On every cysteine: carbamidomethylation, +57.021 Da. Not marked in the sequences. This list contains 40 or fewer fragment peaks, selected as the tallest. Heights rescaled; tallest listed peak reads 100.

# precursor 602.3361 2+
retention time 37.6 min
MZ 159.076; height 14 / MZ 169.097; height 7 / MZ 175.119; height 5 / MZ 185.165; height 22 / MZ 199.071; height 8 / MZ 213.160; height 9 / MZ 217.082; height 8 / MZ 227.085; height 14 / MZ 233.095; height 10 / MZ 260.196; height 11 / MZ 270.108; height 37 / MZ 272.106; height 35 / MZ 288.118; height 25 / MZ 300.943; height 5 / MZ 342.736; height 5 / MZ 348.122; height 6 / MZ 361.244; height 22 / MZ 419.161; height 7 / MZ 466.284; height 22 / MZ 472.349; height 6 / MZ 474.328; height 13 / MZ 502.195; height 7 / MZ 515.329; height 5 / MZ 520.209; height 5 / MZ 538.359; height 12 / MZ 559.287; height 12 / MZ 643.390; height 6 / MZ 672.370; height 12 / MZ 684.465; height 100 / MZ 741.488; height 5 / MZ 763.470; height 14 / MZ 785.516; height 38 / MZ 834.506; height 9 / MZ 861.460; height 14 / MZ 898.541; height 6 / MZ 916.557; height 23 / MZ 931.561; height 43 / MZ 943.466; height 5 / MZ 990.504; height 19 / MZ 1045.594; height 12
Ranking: {"ASEMTPLLK[hydroxyisobutyryl]K": "medium, 70%", "ASEMTPLLKK[hydroxyisobutyryl]": "very low, 20%"}
Same sequence; the site is what is uncertain.
Neutral mass: 1202.658 Da
Fragment matches (top candidate): y2 +K[hydroxyisobutyryl]K 361.244, y3 +L 474.328, y5 +PL 684.465, y5²⁺ 342.736, y6 +T 785.516, y7 +M 916.557, y8 +E 1045.594, b2 +AS 159.076, b3 +E 288.118, b4 +M 419.161, b5 +T 520.209, y7-H2O 898.541, b3-H2O 270.108, b5-H2O 502.195, int. SE-H2O 199.071, int. SE 217.082, int. MT 233.095, int. SEM 348.122, int. PLLK[hydroxyisobutyryl] 538.359

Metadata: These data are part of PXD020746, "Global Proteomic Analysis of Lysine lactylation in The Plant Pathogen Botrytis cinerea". Experimental condition: organism: Botrytis cinerea; strain: B05.10; material: mycelium; genotype: wild type; medium: YEPD; extract: anti-lactyllysine enriched tryptic peptides. The enzyme used for digestion was trypsin. MS2 spectra: HCD, acquired on Q Exactive HF.